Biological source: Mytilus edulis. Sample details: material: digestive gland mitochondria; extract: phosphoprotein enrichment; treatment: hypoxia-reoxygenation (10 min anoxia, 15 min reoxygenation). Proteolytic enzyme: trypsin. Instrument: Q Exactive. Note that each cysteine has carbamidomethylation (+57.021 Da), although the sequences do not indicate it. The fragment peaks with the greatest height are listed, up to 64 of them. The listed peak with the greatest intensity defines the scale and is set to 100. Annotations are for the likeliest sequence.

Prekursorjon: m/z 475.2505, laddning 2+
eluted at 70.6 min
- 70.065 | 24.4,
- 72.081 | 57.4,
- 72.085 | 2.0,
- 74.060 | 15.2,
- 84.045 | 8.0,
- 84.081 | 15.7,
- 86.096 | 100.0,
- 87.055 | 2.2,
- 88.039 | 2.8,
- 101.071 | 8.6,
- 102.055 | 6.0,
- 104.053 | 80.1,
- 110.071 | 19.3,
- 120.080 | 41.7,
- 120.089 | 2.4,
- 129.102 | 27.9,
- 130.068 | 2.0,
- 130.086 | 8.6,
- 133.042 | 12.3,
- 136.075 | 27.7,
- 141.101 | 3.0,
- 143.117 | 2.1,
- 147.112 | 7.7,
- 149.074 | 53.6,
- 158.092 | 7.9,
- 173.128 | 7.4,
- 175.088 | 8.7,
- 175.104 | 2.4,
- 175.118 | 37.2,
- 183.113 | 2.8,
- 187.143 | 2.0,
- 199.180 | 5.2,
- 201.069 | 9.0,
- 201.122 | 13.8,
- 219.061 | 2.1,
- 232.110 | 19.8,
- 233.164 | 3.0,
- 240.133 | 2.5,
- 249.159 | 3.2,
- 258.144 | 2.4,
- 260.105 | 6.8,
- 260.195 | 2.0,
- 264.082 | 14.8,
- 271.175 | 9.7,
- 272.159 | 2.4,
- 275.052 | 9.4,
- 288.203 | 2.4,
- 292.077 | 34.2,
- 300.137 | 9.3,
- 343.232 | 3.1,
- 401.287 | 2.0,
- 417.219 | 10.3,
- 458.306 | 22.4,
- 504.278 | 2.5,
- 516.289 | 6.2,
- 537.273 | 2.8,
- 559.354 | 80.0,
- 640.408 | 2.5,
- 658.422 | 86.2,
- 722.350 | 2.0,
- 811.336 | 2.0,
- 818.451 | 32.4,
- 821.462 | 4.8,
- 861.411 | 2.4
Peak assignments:
  175.12 y1 +R
  288.20 y2 +I
  401.29 y3 +L
  458.31 y4 +G
  559.35 y5 +T
  658.42 y6 +V
  818.45 y7 +C
  292.08 b2 +MC
  158.09 y1-NH3
  271.18 y2-NH3
  640.41 y6-H2O
  264.08 a2
  173.13 internal VT-CO
  183.11 internal VT-H2O
  201.12 internal VT
  232.11 internal CV-CO
  240.13 internal VTG-H2O
  258.14 internal VTG
  260.11 internal CV
  272.16 internal TGL
  72.08 immonium V
  74.06 immonium T
  86.10 immonium L/I
  104.05 immonium M
  133.04 immonium C(cam)
Ranked matches:
#1 MCVTGLIR, probability 0.99
Modified residues: only the fixed ones
Explained intensity: 65%
Cleavages seen: 7 of 7
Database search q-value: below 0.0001
Protein: Large ribosomal subunit protein bL17m (MEDL_42786, A0A8S3TEI0)
Species: Mytilus edulis